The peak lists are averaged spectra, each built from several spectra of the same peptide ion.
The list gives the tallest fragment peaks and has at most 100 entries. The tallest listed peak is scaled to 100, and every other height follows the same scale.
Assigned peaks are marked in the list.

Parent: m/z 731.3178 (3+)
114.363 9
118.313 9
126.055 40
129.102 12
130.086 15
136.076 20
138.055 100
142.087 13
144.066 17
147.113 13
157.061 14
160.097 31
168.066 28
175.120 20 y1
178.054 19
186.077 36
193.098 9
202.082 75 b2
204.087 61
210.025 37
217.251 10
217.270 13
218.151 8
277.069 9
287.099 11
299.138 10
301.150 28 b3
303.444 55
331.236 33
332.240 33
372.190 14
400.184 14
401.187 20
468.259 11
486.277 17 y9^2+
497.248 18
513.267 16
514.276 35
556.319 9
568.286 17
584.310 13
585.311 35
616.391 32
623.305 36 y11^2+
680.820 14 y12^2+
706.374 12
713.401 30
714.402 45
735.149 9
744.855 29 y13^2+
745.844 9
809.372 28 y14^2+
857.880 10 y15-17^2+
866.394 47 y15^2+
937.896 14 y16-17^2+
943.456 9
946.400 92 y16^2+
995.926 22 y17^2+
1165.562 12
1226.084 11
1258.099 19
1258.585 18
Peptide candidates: {"SNVC[+57.0215]NEQDC[+57.0215]NGNRMPGIAR": "99%"}
PTMs: carbamidomethylation on C4 and carbamidomethylation on C9
Formula: C83H138N32O32S3
Calculated mass: 2190.9317 Da
Bond coverage: 9 of 18
From protein: Pyrroloquinoline quinone transporter (pqqU, P76115)
Location: 577-595
Stretches of unproven order: S1-N2, C9-N10, G11-A18

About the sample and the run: The sample under study is from Escherichia coli. These are HCD spectra.